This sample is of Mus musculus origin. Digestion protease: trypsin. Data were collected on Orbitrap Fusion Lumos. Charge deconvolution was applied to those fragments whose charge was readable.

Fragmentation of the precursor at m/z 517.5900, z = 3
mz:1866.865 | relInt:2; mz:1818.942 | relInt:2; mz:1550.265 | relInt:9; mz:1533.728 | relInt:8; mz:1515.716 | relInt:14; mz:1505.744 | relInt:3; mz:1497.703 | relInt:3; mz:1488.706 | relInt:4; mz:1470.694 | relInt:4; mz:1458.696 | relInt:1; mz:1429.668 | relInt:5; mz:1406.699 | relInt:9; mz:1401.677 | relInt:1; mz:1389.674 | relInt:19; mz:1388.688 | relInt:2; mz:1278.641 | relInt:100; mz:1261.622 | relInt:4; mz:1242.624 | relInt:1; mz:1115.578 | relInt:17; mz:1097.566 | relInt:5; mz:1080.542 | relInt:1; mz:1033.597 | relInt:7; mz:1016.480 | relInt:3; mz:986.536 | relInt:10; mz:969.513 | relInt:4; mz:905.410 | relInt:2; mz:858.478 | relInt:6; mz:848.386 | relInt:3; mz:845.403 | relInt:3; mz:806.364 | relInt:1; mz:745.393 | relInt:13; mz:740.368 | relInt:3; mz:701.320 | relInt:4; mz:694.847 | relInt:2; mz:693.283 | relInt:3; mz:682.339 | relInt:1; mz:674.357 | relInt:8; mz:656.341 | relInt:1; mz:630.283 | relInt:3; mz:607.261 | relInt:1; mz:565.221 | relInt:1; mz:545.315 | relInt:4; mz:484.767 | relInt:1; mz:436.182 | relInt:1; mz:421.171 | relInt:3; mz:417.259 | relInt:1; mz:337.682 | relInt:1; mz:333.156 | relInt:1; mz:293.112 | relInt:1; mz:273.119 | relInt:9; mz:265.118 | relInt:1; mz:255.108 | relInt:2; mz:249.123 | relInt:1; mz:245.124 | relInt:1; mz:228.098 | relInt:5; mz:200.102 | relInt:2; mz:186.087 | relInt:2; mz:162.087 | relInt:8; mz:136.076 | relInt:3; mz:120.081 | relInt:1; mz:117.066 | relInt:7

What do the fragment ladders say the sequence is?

The precursor at m/z 517.5900 with charge 3+ has a neutral mass of 1549.748 Da.

y ions in order from the C-terminus, measured from water plus a proton (19.018):
y? 417.259: +398.241 = an open gap
y? 545.315: +128.056 = Q
y? 674.357: +129.042 = E
y? 745.393: +71.036 = A
y? 858.478: +113.085 = L/I
y? 986.536: +128.058 = Q
y? 1115.578: +129.042 = E
y? 1278.641: +163.063 = Y
y? 1406.699: +128.058 = Q
MH+ - last y ion: 144.06 = S with the terminal +57.02

b series (read from the N-terminus; start 1.007, a proton):
b? 273.119: +272.112 = an open gap
b? 436.182: +163.063 = Y
b? 565.221: +129.039 = E
b? 693.283: +128.062 = Q
b? 806.364: +113.081 = L/I

Result: [Carbamidomethyl]-SQYEQLAEQ<398.241>, incomplete where a mass is shown. Read L as L or I.

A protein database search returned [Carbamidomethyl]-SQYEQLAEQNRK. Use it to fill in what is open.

The gap of 398.241 is NRK, calculated 398.239.
Its calculated mass is 1549.748 Da, and the precursor gives 1549.748.

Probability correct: 0.85
Peak assignments: 417.259 y3, 545.315 y4, 674.357 y5, 337.682 y5^2, 745.393 y6, 858.478 y7, 986.536 y8, 1115.578 y9, 1278.641 y10, 1406.699 y11, 273.119 b2, 436.182 b3, 565.221 b4, 693.283 b5, 806.364 b6, 656.341 y5-H2O, 969.513 y8-NH3, 484.767 y8-H2O^2, 1097.566 y9-H2O, 1261.622 y10-NH3, 1388.688 y11-H2O, 1389.674 y11-NH3, 694.847 y11-H2O^2, 255.108 b2-H2O, 117.066 a1, 245.124 a2, 265.118 internal YE-CO, 293.112 internal YE, 421.171 internal QYE, 136.076 Y immonium